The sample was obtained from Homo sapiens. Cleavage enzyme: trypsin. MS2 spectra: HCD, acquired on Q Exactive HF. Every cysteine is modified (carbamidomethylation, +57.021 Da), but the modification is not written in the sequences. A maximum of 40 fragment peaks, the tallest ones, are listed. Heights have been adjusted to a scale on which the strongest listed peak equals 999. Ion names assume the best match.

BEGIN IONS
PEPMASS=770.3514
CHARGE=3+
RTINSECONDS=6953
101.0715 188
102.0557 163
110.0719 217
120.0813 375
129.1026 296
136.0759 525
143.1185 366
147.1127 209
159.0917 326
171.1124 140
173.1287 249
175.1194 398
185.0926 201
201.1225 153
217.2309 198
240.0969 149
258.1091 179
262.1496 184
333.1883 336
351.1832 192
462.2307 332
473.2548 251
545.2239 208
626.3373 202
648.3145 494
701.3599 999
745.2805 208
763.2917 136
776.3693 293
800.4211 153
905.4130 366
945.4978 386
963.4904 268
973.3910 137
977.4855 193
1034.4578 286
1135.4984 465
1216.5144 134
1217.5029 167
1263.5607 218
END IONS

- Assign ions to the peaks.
  175.12 is y(1) +R | 262.15 is y(2) +S | 333.19 is y(3) +A | 462.23 is y(4) +E | 648.31 is y(5) +W | 776.37 is y(6) +Q | 905.41 is y(7) +E | 1034.46 is y(8) +E | 1135.50 is y(9) +T | 1263.56 is y(10) +Q | 171.11 is b(2) +GL | 143.12 is a(2) | 545.22 is PSSASD internal | 101.07 is Imm-Q | 102.06 is Imm-E | 159.09 is Imm-W

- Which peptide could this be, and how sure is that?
  GLPSSASDMSLQTEEQWEASR (confidence 0.99)

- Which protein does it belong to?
  Protein bassoon (BSN, Q9UPA5), residues 2530 to 2550.